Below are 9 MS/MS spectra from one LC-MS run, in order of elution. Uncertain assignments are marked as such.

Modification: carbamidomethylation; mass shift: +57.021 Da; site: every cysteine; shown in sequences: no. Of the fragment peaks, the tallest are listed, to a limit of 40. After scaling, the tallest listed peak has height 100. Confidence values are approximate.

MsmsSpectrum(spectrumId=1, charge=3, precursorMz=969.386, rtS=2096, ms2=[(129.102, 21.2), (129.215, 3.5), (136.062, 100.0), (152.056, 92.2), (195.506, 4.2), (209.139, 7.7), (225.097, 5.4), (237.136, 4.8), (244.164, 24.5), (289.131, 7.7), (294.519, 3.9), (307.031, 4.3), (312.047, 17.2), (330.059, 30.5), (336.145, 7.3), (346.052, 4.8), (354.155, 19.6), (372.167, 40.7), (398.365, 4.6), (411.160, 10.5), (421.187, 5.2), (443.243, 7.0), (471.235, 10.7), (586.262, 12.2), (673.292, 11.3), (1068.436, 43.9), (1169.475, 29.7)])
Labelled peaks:
y2 +PK	244.164
y3 +S(+79.97)	411.160
b3 +FSH	372.167
b4 +V	471.235
b5 +D	586.262
b6 +S	673.292
y1-H2O	129.102
y19-H3PO4 2+	1068.436
y21-H3PO4 2+	1169.475
b3-H2O	354.155
a4	443.243
Hits:
  FSHVDSPNSECKGEDATDDQFES(+79.97)PK	85%
  something unlisted	15%
Mods: phosphorylation on S23
Share of listed intensity explained: 43%
Protein match: Sickle tail protein homolog (KIAA1217, Q5T5P2)
Residues: 1546-1570
Residues whose order the peaks leave open: F1-H3, P7-E22, P24-K25

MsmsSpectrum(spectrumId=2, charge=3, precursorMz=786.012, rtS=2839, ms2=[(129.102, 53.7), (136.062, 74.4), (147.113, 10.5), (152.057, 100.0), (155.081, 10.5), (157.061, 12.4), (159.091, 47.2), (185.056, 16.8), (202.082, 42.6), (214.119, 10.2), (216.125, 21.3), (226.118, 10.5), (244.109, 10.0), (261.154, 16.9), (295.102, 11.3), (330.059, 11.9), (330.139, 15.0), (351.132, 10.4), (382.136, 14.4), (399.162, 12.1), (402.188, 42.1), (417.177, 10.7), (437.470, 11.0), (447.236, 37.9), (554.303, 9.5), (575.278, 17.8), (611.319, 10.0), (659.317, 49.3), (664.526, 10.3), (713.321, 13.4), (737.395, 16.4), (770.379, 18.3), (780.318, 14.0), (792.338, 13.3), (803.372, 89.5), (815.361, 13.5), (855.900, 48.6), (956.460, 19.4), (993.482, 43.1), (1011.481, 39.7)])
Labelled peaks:
y1 +K	147.113
y2 +N	261.154
y3 +W	447.236
y5 +PD	659.317
y14 2+	792.338
b2 +SN	202.082
b3 +Q	330.139
b4 +S	417.177
y1-H2O	129.102
y7-H3PO4	815.361
y9-H3PO4	1011.481
b2-NH3	185.056
b4-H2O	399.162
immonium W	159.091
Hits:
  SNQSLGWGDSSKPVSS(+79.97)PDWNK	75%
  SNQSLGWGDSSKPVS(+79.97)SPDWNK	20%
Positional isomers that this scan does not fully resolve.
Protein match: Trinucleotide repeat-containing gene 6A protein (TNRC6A, Q8NDV7)
Residues: 928-948

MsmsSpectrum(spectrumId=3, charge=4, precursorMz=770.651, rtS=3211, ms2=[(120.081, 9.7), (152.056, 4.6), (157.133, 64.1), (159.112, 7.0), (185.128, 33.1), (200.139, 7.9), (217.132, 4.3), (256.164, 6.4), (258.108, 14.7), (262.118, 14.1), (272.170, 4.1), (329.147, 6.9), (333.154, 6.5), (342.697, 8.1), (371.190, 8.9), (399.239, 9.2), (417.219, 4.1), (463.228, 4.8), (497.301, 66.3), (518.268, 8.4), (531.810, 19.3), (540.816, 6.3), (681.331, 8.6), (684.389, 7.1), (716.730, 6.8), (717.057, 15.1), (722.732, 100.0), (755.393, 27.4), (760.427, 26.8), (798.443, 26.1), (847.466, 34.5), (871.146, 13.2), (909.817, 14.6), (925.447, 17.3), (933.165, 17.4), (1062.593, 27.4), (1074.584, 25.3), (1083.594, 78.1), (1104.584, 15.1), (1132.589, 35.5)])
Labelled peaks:
y7	925.447
y7 2+	463.228
b2 +LA	185.128
b6	497.301
a2	157.133
internal ALA	256.164
Hits:
  LALAAGPALRPDM(+15.99)SYAERLAAERQHAER	60%
  something unlisted	40%

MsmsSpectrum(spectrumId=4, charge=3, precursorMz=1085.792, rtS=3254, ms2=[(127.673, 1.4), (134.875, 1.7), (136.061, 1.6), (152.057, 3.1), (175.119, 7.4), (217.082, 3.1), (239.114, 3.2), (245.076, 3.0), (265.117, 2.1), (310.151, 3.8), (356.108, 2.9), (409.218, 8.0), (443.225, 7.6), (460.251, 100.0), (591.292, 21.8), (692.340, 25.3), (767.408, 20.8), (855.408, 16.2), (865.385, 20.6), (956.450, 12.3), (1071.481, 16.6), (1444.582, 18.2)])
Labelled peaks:
y1 +R	175.119
y4 +PST	460.251
y5 +M	591.292
y6 +T	692.340
y7 +Y	855.408
y8 +T	956.450
y9 +D	1071.481
y12 +DEE	1444.582
b2 +TH	239.114
b3 +A	310.151
b4 +V	409.218
y4-NH3	443.225
internal SE	217.082
internal DE	245.076
internal TY	265.117
Hits:
  THAVS(+79.97)VSETDDYAEIIDEEDTYTMPSTR	40%
  THAVSVS(+79.97)ETDDYAEIIDEEDTYTMPSTR	30%
  THAVSVSET(+79.97)DDYAEIIDEEDTYTMPSTR	15%
  something unlisted	15%
Positional isomers that this scan does not fully resolve.
Protein match: Focal adhesion kinase 1 (PTK2, Q05397)
Residues: 386-413

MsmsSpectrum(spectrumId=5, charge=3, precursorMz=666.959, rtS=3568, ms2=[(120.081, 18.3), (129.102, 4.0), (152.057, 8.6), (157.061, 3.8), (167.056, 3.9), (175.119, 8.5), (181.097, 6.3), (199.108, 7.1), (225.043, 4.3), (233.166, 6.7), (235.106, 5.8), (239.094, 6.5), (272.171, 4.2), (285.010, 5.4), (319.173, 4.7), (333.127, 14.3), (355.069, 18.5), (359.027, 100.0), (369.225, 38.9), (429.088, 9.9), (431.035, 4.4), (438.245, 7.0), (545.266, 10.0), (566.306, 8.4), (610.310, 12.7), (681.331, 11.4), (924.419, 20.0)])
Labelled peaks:
y1 +R	175.119
y2 +P	272.171
y3 +P	369.225
b3 +NSM	333.127
y4-H3PO4	438.245
y5-H3PO4	566.306
y6-H3PO4	681.331
y8-H3PO4	924.419
immonium F	120.081
Hits:
  NSMPTVSFLDQDQS(+79.97)PPR	99%
Mods: phosphorylation on S14
Share of listed intensity explained: 37%
Protein match: Rho GTPase-activating protein 32 (ARHGAP32, A7KAX9)
Residues: 1190-1206
Residues whose order the peaks leave open: N1-M3, P4-S14

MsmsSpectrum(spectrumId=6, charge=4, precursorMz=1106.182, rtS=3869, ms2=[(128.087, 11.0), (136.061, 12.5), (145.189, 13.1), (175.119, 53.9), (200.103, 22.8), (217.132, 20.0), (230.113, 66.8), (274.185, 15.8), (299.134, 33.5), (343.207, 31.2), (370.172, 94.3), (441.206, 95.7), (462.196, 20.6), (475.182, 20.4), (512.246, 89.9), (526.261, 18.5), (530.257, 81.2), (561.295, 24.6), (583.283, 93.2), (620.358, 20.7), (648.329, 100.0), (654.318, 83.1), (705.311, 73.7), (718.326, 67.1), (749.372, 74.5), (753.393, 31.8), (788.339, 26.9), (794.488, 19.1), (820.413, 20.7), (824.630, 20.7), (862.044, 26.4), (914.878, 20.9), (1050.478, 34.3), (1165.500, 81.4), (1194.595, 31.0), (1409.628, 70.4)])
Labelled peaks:
y1 +R	175.119
y2 +V	274.185
y5 +GTE	561.295
y6 +S	648.329
y7 +T	749.372
y8 +A	820.413
y10 +DD	1050.478
y11 +D	1165.500
y13 +PF	1409.628
y13 2+	705.311
b2 +TQ	230.113
b3-H3PO4	299.134
b4-H3PO4	462.196
internal PFDD	475.182
Hits:
  TQS(+79.97)YPTDWSDDESNNPFSSTDANGDSNPFDDDATSGTEVR	40%
  TQSYPTDWS(+79.97)DDESNNPFSSTDANGDSNPFDDDATSGTEVR	10%
  TQSYPTDWSDDES(+79.97)NNPFSSTDANGDSNPFDDDATSGTEVR	10%
  TQSYPTDWSDDESNNPFS(+79.97)STDANGDSNPFDDDATSGTEVR	5%
  something unlisted	35%
Positional isomers that this scan does not fully resolve.

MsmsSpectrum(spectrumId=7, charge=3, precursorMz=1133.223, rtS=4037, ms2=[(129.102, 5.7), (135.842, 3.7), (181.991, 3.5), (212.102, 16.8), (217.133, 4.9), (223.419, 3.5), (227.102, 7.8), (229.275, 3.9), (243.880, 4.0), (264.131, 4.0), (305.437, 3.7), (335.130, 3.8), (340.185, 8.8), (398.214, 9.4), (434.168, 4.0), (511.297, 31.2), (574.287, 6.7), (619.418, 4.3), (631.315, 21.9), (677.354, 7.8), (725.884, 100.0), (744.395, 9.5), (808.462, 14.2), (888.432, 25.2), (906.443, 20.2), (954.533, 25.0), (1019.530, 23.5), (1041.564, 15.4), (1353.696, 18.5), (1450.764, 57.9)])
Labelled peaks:
y6	574.287
y7 +G	631.315
y8 +L	744.395
y10 +PI	954.533
y11 +S	1041.564
y14 +PSQ	1353.696
y14 2+	677.354
y15 +P	1450.764
y15 2+	725.884
b8	906.443
b4-H3PO4	398.214
b5-H3PO4	511.297
b8-H3PO4	808.462
b8-H2O	888.432
internal PN	212.102
internal PE	227.102
internal PEL	340.185
Hits:
  RATS(+79.97)LPSIPNPFPELCSPPSQSPILGGPSSAR	60%
  RAT(+79.97)SLPSIPNPFPELCSPPSQSPILGGPSSAR	25%
Positional isomers that this scan does not fully resolve.
Protein match: Growth factor receptor-bound protein 7 (GRB7, Q14451)
Residues: 60-91

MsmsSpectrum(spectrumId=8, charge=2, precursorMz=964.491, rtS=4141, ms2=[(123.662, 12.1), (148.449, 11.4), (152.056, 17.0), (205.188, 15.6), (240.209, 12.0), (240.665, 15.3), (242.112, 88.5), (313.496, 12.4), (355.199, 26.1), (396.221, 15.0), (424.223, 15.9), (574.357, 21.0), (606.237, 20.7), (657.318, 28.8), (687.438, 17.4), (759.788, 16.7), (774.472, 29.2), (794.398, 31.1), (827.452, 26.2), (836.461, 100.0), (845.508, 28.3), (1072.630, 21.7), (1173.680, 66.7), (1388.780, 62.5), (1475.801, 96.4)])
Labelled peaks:
y6	574.357
y7 +L	687.438
y8 +S	774.472
y9 +A	845.508
y11 +NL	1072.630
y12 +T	1173.680
y15 +GSA	1388.780
y16 +S	1475.801
y18-H2O 2+	836.461
b3-H3PO4	242.112
b4-H3PO4	355.199
b8-H3PO4	657.318
Hits:
  S(+79.97)ATLSGSATNLASLTAALAK	65%
  SAT(+79.97)LSGSATNLASLTAALAK	20%
Positional isomers that this scan does not fully resolve.
Protein match: Kinesin-like protein KIF13B (KIF13B, Q9NQT8)
Residues: 1791-1810

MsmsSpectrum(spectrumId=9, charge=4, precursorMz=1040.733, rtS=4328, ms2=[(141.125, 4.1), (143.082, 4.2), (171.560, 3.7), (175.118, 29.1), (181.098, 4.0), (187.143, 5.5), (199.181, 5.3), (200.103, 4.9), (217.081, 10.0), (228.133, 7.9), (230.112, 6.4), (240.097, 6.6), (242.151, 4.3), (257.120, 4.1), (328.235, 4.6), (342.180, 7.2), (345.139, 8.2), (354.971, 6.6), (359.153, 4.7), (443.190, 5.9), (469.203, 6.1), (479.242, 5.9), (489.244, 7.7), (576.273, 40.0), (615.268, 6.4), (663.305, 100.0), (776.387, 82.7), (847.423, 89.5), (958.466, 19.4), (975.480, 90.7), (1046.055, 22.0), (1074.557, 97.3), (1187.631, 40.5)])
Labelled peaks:
y1 +R	175.118
y4 +AQD	489.244
y5 +S	576.273
y6 +S	663.305
y7 +I	776.387
y8 +A	847.423
y9 +Q	975.480
y10 +V	1074.557
y11 +I	1187.631
y19 2+	1046.055
b2 +AA	143.082
b3 +S	230.112
b4 +E	359.153
b6 +QQ	615.268
y9-NH3	958.466
y9-H2O 2+	479.242
b5-H2O	469.203
internal QA	200.103
internal SE	217.081
internal VQ	228.133
internal QL	242.151
internal PPF	342.180
internal SEQ	345.139
internal QQAD	443.190
Hits:
  AASEQQADTSGGDS(+79.97)PKDESKPPFSYAQLIVQAISSAQDR	55%
  AASEQQADTS(+79.97)GGDSPKDESKPPFSYAQLIVQAISSAQDR	15%
  AASEQQADTSGGDSPKDES(+79.97)KPPFSYAQLIVQAISSAQDR	10%
  AASEQQADT(+79.97)SGGDSPKDESKPPFSYAQLIVQAISSAQDR	5%
  something unlisted	15%
Positional isomers that this scan does not fully resolve.
Protein match: Forkhead box protein K1 (FOXK1, P85037)
Residues: 286-324

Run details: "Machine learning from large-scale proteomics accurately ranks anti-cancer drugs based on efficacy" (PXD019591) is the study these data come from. The sample under study is from Homo sapiens. Proteomic and phosphoproteomic profiling of a panel of AML, esophageal and hepatocellular carcinoma cell lines, each grown in three independent cultures, to train a machine learning model that ranks anti-cancer drugs by efficacy. Runs are basal profiles without drug treatment. Sample details: material: cancer cell line. Digestion of the proteins employed trypsin. For these measurements the instrument was Q Exactive Plus.